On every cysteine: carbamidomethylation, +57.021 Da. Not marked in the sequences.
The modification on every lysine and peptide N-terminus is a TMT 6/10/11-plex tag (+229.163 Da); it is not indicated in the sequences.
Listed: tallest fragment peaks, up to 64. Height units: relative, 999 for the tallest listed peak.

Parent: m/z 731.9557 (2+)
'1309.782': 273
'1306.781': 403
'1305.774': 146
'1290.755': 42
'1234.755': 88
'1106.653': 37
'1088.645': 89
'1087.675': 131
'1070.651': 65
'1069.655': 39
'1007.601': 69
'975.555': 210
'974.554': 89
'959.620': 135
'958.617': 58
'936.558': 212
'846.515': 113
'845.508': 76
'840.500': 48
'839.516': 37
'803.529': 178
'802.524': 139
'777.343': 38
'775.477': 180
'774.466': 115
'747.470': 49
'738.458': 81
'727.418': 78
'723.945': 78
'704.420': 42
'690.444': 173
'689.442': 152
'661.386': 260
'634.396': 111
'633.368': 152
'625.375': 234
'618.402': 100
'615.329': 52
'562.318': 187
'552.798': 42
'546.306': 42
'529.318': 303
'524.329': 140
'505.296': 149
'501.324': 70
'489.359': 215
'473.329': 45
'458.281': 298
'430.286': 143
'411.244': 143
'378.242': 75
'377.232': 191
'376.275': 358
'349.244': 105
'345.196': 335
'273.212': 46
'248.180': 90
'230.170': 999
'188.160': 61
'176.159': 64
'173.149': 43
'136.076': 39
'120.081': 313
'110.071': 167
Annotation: 376.275 y1+ +K, 489.359 y2+ +L, 618.402 y3+ +E, 689.442 y4+ +A, 802.524 y5+ +I, 958.617 y7+ +GV, 505.296 b2+ +FQ, 562.318 b3+ +G, 661.386 b4+ +V, 774.466 b5+ +I, 845.508 b6+ +A, 974.554 b7+ +E, 349.244 a1+, 120.081 immonium F, 230.170 cleaved tag
Interpretation: FQGVIAELK, probability 99%
Mods: only the fixed ones
Formula: C63[13C]8H117N13[15N]2O17
Calculated monoisotopic mass: 1461.8961 Da
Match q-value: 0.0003
Observed mass: 1461.897 Da
Residues whose order the peaks leave open: F1-Q2

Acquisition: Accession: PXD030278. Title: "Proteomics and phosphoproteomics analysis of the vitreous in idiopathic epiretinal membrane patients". Organism: Homo sapiens. Sample details: material: vitreous humor. Proteins were digested with trypsin. Mass spectrometer Orbitrap Exploris 480, fragmentation HCD.